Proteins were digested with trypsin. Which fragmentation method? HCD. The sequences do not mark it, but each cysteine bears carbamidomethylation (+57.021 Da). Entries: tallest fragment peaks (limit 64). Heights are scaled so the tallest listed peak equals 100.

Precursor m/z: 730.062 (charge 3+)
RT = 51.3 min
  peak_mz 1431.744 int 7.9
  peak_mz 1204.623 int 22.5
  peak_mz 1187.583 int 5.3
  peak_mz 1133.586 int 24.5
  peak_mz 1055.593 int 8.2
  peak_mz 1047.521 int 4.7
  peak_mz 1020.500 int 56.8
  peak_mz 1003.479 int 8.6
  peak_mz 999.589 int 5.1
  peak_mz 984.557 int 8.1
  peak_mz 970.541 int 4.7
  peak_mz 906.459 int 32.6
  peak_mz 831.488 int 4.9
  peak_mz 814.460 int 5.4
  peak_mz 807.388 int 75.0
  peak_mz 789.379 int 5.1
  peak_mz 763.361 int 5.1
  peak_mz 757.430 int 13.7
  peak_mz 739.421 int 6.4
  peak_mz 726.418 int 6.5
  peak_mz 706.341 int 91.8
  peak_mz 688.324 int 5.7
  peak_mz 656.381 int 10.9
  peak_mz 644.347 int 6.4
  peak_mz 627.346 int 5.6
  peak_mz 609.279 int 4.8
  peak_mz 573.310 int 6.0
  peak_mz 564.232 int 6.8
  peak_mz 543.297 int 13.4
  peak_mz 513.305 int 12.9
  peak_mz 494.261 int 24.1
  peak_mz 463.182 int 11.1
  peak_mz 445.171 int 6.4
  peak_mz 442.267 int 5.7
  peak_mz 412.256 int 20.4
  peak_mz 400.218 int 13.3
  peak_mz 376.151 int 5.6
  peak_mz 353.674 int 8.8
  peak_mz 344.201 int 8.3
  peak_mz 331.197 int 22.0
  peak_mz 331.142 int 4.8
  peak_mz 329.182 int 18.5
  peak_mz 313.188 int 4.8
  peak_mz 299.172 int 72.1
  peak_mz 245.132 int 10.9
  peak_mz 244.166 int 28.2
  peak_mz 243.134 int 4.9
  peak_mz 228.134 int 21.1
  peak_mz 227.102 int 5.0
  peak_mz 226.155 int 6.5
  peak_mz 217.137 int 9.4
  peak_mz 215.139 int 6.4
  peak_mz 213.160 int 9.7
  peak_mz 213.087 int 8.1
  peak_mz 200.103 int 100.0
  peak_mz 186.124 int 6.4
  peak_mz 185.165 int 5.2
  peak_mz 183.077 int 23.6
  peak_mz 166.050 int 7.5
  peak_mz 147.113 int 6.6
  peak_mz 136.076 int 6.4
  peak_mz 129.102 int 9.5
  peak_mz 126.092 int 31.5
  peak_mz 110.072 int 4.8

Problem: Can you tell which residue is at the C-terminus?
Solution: Lysine, written K.

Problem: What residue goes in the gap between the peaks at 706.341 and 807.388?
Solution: Between the peaks lies a gap of 101.047, matching threonine (T), for which the residue mass is 101.048.

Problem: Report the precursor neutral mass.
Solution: Computed: 2187.164 Da. Method: (m/z − 1.00728) × 3.

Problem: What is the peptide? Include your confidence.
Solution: AQVLMLTGK(+42.01)ALNVTPDYSPK
Conf.: almost certain

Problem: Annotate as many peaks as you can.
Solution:
immonium K(ac)-NH3 126.092
y1-H2O 129.102
immonium Y 136.076
y1 147.113
b2-NH3 183.077
int VL-CO 185.165
b2 200.103
int PD 213.087
int VL 213.160
int LT 215.139
int LM-CO 217.137
y2-H2O 226.155
int QV 228.134
y2 244.166
int LM 245.132
b3 299.172
y3-H2O 313.188
int TGK(+42.01) 329.182
y3 331.197
int VLM 344.201
y6^2 353.674
int PDY 376.151
int TGK(+42.01)A 400.218
b4 412.256
int LTGK(+42.01) 442.267
int PDYS 463.182
y4 494.261
b5 543.297
b6 656.381
y6-H2O 688.324
y6 706.341
b7-H2O 739.421
b7 757.430
y7-H2O 789.379
y7 807.388
y8 906.459
b9 984.557
y9-NH3 1003.479
y9 1020.500
b10 1055.593
y10 1133.586
y11 1204.623
y13 1431.744

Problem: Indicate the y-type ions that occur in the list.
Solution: y1, y2, y3, y4, y6, y7, y8, y9, y10, y11 and y13.

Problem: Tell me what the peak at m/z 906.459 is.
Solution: The ion y8 gives the peak at m/z 906.459; it corresponds to the last 8 residues (VTPDYSPK), charge 1+.

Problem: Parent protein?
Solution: Tetratricopeptide repeat protein 5 (TTC5, Q8N0Z6), residues 68 to 87.